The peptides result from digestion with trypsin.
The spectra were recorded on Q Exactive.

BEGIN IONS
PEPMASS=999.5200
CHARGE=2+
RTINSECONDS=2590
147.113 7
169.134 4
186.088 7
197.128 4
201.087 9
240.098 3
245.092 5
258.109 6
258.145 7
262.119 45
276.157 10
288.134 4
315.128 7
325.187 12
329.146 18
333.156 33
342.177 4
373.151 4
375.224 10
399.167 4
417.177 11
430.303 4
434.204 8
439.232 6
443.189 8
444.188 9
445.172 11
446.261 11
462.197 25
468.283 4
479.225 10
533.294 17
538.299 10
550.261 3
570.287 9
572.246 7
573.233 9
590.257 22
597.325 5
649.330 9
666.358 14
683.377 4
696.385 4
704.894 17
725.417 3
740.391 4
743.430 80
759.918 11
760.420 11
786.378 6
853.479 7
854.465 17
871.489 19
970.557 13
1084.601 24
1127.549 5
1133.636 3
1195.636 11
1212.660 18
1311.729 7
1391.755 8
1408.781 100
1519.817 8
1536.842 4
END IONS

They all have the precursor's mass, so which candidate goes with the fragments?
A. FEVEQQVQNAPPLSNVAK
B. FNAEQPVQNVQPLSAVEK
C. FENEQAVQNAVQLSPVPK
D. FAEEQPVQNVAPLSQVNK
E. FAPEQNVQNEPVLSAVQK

B

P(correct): 99%
Peak assignments:
y1: 147.11
y2: 276.16
y3: 375.22
y4: 446.26
y5: 533.29
y7: 743.43
y8: 871.49
y9: 970.56
y10: 1084.60
y11: 1212.66
y12: 1311.73
y13: 1408.78
y13 2+: 704.89
y14: 1536.84
b2: 262.12
b3: 333.16
b4: 462.20
b5: 590.26
b7: 786.38
b10: 1127.55
y2-H2O: 258.15
y7-H2O: 725.42
y8-H2O: 853.48
y8-NH3: 854.47
y11-NH3: 1195.64
y13-NH3: 1391.76
y13-NH3 2+: 696.39
y14-NH3: 1519.82
y14-H2O 2+: 759.92
b2-NH3: 245.09
b4-H2O: 444.19
b4-NH3: 445.17
b5-H2O: 572.25
b5-NH3: 573.23
a4: 434.20
int(PV-CO): 169.13
int(NA): 186.09
int(PV): 197.13
int(AE): 201.09
int(EQ-H2O): 240.10
int(EQ): 258.11
int(NAE): 315.13
int(QPV): 325.19
int(AEQ): 329.15
int(VQN): 342.18
int(PVQN): 439.23
int(NAEQ): 443.19
int(PLSAV): 468.28
int(PVQNV): 538.30
int(PLSAVE): 597.33
int(PVQNVQ): 666.36
y14-H2O 2+ iso1: 760.42